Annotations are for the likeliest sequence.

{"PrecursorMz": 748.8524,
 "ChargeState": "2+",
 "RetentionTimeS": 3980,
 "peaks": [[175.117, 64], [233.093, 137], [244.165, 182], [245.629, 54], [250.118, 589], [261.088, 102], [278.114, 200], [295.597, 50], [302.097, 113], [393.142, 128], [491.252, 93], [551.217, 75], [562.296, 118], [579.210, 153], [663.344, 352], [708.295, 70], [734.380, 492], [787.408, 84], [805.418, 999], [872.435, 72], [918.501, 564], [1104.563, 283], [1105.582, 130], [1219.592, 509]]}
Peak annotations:
175.117 y1
250.118 a2
261.088 b2-NH3
278.114 b2
302.097 DGE internal
393.142 b3
491.252 y4
562.296 y5
579.210 b5
663.344 y6
734.380 y7
787.408 y8-H2O
805.418 y8
918.501 y9
1104.563 y11
1219.592 y12
Best hit: NYDGEIAATASTQR, very high
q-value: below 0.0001 | Protein's organism: Aquifex aeolicus | Measured neutral mass: 1495.690 Da | Residues whose order the peaks leave open: N1-Y2, G4-E5, S11-Q13

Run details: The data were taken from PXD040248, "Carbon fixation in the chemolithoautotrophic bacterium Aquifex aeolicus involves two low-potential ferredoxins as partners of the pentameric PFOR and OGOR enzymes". This one is from Aquifex aeolicus. Enzyme: trypsin. Measured on Q Exactive (HCD).